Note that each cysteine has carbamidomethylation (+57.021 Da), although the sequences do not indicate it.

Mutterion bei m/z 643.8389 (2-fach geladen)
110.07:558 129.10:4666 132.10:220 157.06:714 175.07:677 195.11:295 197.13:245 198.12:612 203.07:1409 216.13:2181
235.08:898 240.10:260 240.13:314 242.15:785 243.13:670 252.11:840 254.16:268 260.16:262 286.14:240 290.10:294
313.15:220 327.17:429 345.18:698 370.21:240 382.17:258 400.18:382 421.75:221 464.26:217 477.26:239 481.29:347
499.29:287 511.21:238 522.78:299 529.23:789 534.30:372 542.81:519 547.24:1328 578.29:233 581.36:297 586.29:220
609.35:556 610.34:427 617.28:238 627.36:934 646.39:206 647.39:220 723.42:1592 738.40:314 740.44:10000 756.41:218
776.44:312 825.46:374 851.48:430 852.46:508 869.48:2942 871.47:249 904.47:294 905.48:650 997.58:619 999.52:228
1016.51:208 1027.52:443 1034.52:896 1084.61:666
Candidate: SDSKEPRVQQL 0.99
Mods: none; Formula: C53H91N17O20; Monoisotopic mass: 1285.6626 Da; Mass error: +0.5 ppm; Explained intensity: 64%; Order not shown by the fragments: S1-D2, P6-Q9
Fragment ions:
y1	132.10
a2	175.07
int(SK-H2O)	198.12
b2	203.07
int(SK)	216.13
y2-H2O	242.15
y2-NH3	243.13
int(PR)	254.16
y2	260.16
b3	290.10
int(SKE-H2O)	327.17
int(SKE)	345.18
y3-H2O	370.21
b4-H2O	400.18
int(PRVQ)	481.29
y8²⁺	499.29
b5-H2O	529.23
y9²⁺	542.81
b5	547.24
b10²⁺	578.29
int(PRVQQ)	609.35
y6-NH3	723.42
y6	740.44
y7-H2O	851.48
y7-NH3	852.46
y7	869.48
y8	997.58
a9	999.52
b9	1027.52
y9	1084.61

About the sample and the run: Precursors were fragmented using HCD. No biological sample was used; the peptides were synthesised.